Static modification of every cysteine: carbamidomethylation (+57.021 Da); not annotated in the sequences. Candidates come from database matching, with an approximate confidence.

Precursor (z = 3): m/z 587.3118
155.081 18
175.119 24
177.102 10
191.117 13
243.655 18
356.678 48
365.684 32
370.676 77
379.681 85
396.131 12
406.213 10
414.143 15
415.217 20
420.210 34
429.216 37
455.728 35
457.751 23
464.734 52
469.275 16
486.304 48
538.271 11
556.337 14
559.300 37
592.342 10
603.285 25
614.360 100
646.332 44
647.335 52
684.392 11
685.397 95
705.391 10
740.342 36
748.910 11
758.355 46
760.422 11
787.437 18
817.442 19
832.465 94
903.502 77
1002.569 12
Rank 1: EGPHTVHVAFAGAPITR
Estimated confidence: secure
Theoretical neutral mass: 1758.9166 Da | Error: -1.7 ppm | Backbone bonds with an ion: 8 of 16 | Protein's organism: Homo sapiens | Measured neutral mass: 1758.914 Da
Assigned peaks:
614.360  y6+
685.397  y7+
832.465  y8+
379.681  b7++
370.676  b7-H2O++
903.502  y9+
464.734  b9++
486.304  y4+
758.355  b7+
429.216  b8++
740.342  b7-H2O+
455.728  b9-H2O++
420.210  b8-H2O++
603.285  b6-H2O+
175.119  y1+
243.655  y4++
155.081  GP internal
787.437  y15++
469.275  y4-NH3+
1002.569  y10+
538.271  b10++

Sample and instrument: Sample organism: Homo sapiens. Experimental condition: strain: HCA2-hTert; material: primary fibroblasts; genotype: wild type; treatment: heavy SILAC labeling (13C6 Arg, 13C6 Lys); time: 4 days of labeling; medium: SILAC MEM with 15% dialyzed FBS; setting: confluent quiescent culture; fraction: 6. These are HCD spectra.